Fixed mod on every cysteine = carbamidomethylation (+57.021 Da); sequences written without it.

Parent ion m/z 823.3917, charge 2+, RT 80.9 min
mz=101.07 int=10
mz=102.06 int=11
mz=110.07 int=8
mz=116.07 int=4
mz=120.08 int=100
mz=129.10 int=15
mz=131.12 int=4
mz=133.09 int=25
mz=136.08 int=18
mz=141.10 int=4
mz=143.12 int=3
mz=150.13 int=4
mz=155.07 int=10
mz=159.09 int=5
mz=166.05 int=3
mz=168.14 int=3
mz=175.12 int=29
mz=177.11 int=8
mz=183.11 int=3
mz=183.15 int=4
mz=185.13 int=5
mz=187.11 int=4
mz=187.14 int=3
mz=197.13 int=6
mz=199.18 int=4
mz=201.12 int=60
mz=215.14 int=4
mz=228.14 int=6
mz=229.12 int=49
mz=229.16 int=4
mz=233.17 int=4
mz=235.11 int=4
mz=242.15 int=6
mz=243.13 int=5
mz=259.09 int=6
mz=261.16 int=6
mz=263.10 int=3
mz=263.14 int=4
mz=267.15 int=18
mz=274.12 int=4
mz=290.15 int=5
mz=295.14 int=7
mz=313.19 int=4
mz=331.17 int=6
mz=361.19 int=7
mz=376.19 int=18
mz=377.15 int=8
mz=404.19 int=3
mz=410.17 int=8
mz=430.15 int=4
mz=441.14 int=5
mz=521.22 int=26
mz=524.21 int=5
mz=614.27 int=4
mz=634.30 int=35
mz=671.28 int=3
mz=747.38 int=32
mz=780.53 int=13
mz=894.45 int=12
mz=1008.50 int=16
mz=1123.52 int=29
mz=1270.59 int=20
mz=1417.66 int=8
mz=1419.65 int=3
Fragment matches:
175.12 y1+
290.15 y2+
361.19 y3+
521.22 y4+
634.30 y5+
747.38 y6+
894.45 y7+
1008.50 y8+
1123.52 y9+
1270.59 y10+
1417.66 y11+
229.12 b2+
376.19 b3+
201.12 a2+
233.17 int(IF-CO)
235.11 int(FD-CO)
261.16 int(IF)
263.10 int(FD)
267.15 int(FF-CO)
274.12 int(IC)
295.14 int(FF)
377.15 int(FDN)
410.17 int(FFD)
120.08 imm. F
Rank 1: DIFFDNFIICADR (99%)
Mass error: +5.0 ppm | Explained intensity: 67% | Species: Homo sapiens | Precursor neutral mass: 1644.769 Da

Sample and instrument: The origin of the sample is Homo sapiens. The sample: strain: SK-MEL-103; material: cells; treatment: bait: FLAG-S-NRAS Q61R; extract: tandem affinity purification (anti-FLAG then S-protein). The protein sample was treated with trypsin for digestion. Fragmentation: HCD; instrument: Q Exactive.